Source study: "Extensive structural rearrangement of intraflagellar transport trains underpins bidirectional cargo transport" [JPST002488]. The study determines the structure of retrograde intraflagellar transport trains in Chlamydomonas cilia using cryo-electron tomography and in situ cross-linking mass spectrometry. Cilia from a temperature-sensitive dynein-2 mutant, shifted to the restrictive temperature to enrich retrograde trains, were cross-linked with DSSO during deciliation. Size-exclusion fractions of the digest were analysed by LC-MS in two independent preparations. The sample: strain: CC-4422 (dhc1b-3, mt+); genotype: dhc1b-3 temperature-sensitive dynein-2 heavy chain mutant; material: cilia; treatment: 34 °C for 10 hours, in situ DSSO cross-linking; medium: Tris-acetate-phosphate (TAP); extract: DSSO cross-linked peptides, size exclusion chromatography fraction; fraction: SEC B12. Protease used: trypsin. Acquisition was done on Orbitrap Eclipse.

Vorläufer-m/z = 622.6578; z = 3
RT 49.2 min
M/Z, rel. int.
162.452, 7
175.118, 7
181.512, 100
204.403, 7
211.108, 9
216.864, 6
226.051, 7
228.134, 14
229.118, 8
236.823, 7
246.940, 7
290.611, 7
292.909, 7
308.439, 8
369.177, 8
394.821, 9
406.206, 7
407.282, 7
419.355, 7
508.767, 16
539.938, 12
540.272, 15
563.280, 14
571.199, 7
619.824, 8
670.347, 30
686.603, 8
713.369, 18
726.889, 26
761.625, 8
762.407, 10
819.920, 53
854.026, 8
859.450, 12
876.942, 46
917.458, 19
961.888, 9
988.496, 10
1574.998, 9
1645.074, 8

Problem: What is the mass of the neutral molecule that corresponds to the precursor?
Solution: By the relation M = (m/z − 1.00728) × 3, M is 1864.952 Da.

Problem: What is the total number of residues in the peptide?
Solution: The peptide is 17 residues long.

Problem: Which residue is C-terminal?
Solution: K (lysine).

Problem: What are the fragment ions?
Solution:
- y8, 859.45
- y9, 988.50
- y10^2, 563.28
- y11^2, 619.82
- y12^2, 670.35
- y13^2, 726.89
- y14^2, 762.41
- y15^2, 819.92
- y16^2, 876.94
- b2, 228.13
- b2-NH3, 211.11

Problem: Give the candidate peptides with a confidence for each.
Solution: LNDAITLHEINDEVAAK, probability 99%

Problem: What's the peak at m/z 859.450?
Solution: The peak at m/z 859.450 is y8: the last 8 residues (INDEVAAK), charge 1+.

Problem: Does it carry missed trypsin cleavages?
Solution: There are none.

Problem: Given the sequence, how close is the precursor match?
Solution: The calculated value is m/z 622.6583, and the resulting error is -0.8 ppm.

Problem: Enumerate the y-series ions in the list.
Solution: y8, y9, y10, y11, y12, y13, y14, y15 and y16.